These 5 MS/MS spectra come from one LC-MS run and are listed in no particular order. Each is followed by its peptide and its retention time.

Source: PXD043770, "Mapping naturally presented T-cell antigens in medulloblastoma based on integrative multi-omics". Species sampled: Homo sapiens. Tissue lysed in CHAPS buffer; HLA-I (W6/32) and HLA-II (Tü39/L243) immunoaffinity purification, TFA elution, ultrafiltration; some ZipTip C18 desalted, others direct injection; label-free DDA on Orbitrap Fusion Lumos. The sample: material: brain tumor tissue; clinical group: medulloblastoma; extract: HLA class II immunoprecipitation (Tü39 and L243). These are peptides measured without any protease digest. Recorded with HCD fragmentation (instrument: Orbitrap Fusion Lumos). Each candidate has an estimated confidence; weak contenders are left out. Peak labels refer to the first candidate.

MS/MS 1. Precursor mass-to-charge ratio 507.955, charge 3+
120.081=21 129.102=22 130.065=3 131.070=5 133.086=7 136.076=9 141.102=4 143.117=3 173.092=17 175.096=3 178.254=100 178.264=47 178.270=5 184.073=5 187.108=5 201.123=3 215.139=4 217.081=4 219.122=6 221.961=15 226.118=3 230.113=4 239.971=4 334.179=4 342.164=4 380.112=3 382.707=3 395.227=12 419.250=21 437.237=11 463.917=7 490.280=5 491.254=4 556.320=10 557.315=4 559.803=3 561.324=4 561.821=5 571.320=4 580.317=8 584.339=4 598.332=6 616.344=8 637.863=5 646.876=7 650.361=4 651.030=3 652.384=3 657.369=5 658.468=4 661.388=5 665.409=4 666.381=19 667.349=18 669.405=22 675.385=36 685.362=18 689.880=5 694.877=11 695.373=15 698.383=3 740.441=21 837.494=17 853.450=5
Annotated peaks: 173.092 y2 | 230.113 y3 | 556.320 y6 | 669.405 y7 | 740.441 y8 | 837.494 y9 | 419.250 y9^2+ | 598.332 b6 | 685.362 b7 | 853.450 b9 | 561.821 b11^2+ | 646.876 b13^2+ | 675.385 b14^2+ | 580.317 b6-H2O | 667.349 b7-H2O | 334.179 b7-H2O^2+ | 382.707 b8-H2O^2+ | 637.863 b13-H2O^2+ | 666.381 b14-H2O^2+ | 657.369 a7
Best candidate: EGLRAASPALRLGGPG
Confidence in the match: 0.99
Recorded at 46.1 min

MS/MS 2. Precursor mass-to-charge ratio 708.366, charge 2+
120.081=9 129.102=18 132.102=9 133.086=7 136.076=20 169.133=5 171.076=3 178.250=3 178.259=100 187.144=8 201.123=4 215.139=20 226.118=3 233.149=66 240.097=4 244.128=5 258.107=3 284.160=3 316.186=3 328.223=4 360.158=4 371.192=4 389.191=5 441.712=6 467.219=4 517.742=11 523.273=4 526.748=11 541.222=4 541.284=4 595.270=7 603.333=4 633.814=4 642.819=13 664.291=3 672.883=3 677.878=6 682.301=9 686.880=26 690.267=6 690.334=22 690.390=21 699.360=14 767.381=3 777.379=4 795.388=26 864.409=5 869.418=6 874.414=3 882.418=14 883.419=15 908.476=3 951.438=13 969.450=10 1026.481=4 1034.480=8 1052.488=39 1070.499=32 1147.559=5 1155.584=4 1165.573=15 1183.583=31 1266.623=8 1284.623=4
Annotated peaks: 132.102 y1 | 233.149 y2 | 244.128 b2 | 595.270 b5 | 682.301 b6 | 795.388 b7 | 882.418 b8 | 441.712 b8^2+ | 969.450 b9 | 1070.499 b10 | 1183.583 b11 | 1284.623 b12 | 642.819 b12^2+ | 215.139 y2-H2O | 328.223 y3-H2O | 603.333 y6-H2O | 226.118 b2-H2O | 664.291 b6-H2O | 777.379 b7-H2O | 389.191 b7-H2O^2+ | 864.409 b8-H2O | 951.438 b9-H2O | 1052.488 b10-H2O | 526.748 b10-H2O^2+ | 1165.573 b11-H2O | 1266.623 b12-H2O | 633.814 b12-H2O^2+ | 1155.584 a11 | 699.360 precursor-H2O^2+ | 201.123 int(SL) | 316.186 int(TLT) | 136.076 imm. Y | 883.419 b8 iso1
Best candidate: KDSTYSLSSTLTL
Confidence in the match: 0.99
Recorded at 62.6 min

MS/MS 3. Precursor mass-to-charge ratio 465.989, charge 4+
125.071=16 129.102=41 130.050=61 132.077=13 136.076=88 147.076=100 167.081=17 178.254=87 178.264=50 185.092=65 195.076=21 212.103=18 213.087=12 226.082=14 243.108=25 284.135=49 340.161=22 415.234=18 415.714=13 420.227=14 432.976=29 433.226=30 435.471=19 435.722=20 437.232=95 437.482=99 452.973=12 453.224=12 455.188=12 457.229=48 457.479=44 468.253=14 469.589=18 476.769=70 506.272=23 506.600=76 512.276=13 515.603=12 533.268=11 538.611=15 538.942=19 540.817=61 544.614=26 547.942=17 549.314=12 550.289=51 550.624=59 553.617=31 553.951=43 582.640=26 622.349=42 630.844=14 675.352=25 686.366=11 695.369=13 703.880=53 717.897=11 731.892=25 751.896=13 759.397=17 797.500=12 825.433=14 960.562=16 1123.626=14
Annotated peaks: 147.076 y1 | 284.135 y2 | 468.253 y4 | 420.227 y7^2+ | 476.769 y8^2+ | 540.817 y9^2+ | 622.349 y10^2+ | 415.234 y10^3+ | 703.880 y11^2+ | 469.589 y11^3+ | 512.276 y12^3+ | 550.289 y13^3+ | 582.640 y14^3+ | 437.232 y14^4+ | 213.087 b2 | 455.188 b4 | 130.050 y1-NH3 | 695.369 y11-NH3^2+ | 759.397 y12-NH3^2+ | 195.076 b2-H2O | 185.092 a2 | 212.103 int(PN) | 243.108 int(NQ) | 340.161 int(PNQ) | 136.076 imm. Y | 437.482 y14^4+ iso1 | 550.624 y13^3+ iso1
Best candidate: DPNQYYKIRSQAIHQ
Confidence in the match: 0.99
Recorded at 37.8 min

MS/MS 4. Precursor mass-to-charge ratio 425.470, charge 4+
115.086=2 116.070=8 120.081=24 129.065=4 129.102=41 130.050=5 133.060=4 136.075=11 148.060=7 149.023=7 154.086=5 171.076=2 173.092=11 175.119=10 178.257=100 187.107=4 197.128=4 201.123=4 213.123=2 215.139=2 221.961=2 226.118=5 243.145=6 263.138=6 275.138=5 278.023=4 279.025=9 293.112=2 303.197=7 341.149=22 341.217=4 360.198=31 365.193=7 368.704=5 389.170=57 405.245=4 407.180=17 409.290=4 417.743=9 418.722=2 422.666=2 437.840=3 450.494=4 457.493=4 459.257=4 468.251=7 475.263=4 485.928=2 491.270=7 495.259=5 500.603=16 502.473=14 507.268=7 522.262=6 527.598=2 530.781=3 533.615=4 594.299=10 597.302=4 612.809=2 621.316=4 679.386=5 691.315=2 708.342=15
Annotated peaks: 175.119 y1 | 360.198 y3 | 507.268 y4 | 594.299 y5 | 708.342 y6 | 418.722 y7^2+ | 475.263 y8^2+ | 621.316 y10^2+ | 495.259 y12^3+ | 691.315 y6-NH3 | 530.781 y9-H2O^2+ | 612.809 y10-NH3^2+ | 120.081 imm. F | 136.075 imm. Y
Best candidate: TNNKYEIKNSFGQR
Confidence in the match: 0.99
Recorded at 28.8 min

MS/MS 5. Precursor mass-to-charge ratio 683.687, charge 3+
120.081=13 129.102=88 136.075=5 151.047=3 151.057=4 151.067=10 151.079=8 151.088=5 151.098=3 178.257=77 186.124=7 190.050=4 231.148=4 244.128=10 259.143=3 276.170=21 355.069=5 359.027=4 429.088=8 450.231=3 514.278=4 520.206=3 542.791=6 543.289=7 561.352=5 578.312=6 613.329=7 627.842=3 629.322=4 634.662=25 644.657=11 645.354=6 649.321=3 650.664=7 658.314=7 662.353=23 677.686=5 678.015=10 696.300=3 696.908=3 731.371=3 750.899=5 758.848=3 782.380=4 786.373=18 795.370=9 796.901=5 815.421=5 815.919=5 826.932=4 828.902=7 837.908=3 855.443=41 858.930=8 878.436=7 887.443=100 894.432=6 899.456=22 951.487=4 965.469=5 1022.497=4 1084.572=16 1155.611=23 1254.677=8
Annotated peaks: 543.289 y5 | 658.314 y6 | 786.373 y7 | 899.456 y8 | 450.231 y8^2+ | 514.278 y9^2+ | 1084.572 y10 | 542.791 y10^2+ | 1155.611 y11 | 578.312 y11^2+ | 1254.677 y12 | 627.842 y12^2+ | 750.899 y14^2+ | 815.421 y15^2+ | 858.930 y16^2+ | 887.443 y17^2+ | 951.487 y18^2+ | 634.662 y18^3+ | 276.170 b2 | 696.300 b6 | 795.370 b7 | 894.432 b8 | 965.469 b9 | 1022.497 b10 | 826.932 y16-CH4SO^2+ | 855.443 y17-CH4SO^2+ | 878.436 y17-H2O^2+ | 259.143 b2-NH3 | 731.371 b7-CH4SO | 662.353 precursor-CH4SO^3+ | 677.686 precursor-H2O^3+ | 678.015 precursor-NH3^3+ | 186.124 int(KG) | 120.081 imm. F | 815.919 y15^2+ iso1
Best candidate: FKGSEM[+15.9949]VVAGKLQDRGPDV
Confidence in the match: 0.99
Recorded at 40.6 min